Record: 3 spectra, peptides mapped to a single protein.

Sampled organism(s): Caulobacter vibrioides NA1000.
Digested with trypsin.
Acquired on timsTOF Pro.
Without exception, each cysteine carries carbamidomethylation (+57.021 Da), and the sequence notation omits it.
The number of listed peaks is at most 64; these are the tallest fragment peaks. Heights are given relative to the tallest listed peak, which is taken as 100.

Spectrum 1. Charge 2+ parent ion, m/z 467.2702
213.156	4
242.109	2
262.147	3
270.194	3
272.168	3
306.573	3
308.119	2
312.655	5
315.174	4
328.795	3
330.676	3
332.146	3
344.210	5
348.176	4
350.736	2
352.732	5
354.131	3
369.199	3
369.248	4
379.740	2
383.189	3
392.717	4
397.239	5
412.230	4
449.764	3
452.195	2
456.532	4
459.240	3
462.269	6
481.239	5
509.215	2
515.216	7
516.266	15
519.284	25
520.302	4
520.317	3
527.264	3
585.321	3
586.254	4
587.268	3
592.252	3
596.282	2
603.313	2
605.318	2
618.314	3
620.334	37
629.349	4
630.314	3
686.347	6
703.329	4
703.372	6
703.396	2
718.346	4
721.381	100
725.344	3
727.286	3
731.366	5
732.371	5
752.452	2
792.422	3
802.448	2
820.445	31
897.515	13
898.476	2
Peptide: IVTTGLSSR - 99%
Identified fragments:
- b_2, 213.16
- y_2, 262.15
- b_4-H2O, 397.24
- y_4, 462.27
- y_5, 519.28
- y_6-NH3, 603.31
- y_6, 620.33
- y_7-H2O, 703.37
- y_7, 721.38
- y_8-H2O, 802.45
- y_8, 820.45

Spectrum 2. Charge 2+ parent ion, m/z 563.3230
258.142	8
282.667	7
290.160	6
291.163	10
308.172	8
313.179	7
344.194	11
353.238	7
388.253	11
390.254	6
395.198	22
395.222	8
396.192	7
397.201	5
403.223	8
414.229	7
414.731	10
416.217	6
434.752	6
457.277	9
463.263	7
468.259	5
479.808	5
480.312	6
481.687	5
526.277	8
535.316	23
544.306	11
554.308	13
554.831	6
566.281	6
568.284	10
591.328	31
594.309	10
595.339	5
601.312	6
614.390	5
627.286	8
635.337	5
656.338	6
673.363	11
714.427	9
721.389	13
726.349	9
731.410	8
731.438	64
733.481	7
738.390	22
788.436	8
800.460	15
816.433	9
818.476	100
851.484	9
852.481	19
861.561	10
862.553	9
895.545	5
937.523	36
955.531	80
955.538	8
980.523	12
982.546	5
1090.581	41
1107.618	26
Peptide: GLHSPVFLQK - 99%
Identified fragments:
- y_2-NH3, 258.14
- b_3-H2O, 290.16
- b_3, 308.17
- PVF internal, 344.19
- y_3, 388.25
- b_4, 395.20
- PVFL internal, 457.28
- y_4, 535.32
- b_6, 591.33
- y_6-NH3, 714.43
- y_6, 731.44
- b_7, 738.39
- y_7-H2O, 800.46
- y_7, 818.48
- b_8, 851.48
- y_8-H2O, 937.52
- y_8, 955.54

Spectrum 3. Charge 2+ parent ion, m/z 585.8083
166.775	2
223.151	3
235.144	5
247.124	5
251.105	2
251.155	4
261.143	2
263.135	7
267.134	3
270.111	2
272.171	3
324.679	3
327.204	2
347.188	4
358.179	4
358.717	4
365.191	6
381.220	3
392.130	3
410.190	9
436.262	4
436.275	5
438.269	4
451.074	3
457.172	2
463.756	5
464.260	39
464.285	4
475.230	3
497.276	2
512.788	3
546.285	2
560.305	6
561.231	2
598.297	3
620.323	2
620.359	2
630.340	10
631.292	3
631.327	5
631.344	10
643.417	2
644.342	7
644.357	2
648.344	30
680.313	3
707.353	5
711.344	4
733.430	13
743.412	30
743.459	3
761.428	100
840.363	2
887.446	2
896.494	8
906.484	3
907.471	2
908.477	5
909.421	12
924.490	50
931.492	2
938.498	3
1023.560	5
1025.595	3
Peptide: HLNVPSIYVE - 99%
Identified fragments:
- a_2, 223.15
- y_2, 247.12
- b_6²⁺, 324.68
- LNV internal, 327.20
- b_3-H2O, 347.19
- b_3, 365.19
- b_7²⁺, 381.22
- y_3, 410.19
- a_4, 436.26
- b_4, 464.26
- PSIYV internal, 560.31
- b_6-H2O, 630.34
- b_6-NH3, 631.33
- b_6, 648.34
- y_6, 707.35
- a_7, 733.43
- b_7-H2O, 743.41
- b_7, 761.43
- a_8, 896.49
- b_8-H2O, 906.48
- b_8-NH3, 907.47
- b_8, 924.49
- b_9, 1023.56

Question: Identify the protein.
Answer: Orotate phosphoribosyltransferase (pyrE, B8H621).

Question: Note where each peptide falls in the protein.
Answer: GLHSPVFLQK (26-35), HLNVPSIYVE (83-92), IVTTGLSSR (118-126).

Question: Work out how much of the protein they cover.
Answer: 15% of the sequence (29 out of 194 residues).